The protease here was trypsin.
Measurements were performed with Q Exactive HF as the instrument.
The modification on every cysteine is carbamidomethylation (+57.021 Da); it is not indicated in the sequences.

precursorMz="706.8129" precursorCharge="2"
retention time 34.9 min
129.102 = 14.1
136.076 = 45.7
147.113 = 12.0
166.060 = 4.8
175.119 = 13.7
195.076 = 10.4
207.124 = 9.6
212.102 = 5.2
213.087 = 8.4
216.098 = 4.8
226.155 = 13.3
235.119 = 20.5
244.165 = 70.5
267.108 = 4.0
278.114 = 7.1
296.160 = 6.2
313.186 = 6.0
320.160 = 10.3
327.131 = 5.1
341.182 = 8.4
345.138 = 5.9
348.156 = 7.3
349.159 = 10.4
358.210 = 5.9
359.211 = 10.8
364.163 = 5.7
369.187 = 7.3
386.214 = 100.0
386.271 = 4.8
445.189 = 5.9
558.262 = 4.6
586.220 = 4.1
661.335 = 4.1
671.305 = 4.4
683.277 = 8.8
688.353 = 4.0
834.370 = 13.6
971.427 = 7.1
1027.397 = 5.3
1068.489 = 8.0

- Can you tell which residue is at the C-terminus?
  The residue is arginine (R).

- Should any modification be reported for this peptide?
  Yes, it bears acetylation on the N-terminus.

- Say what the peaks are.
  175.119 y1; 386.214 y3; 558.262 y5; 834.370 y7; 971.427 y8; 1068.489 y9; 345.138 b3; 1027.397 b9; 369.187 y3-NH3; 213.087 b2-H2O; 327.131 b3-H2O; 349.159 internal NPH; 364.163 internal PHE; 683.277 internal PHEFGD

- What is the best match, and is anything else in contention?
  [+42.0106]-STNPHEFGDPNR
Assignment confidence: 0.99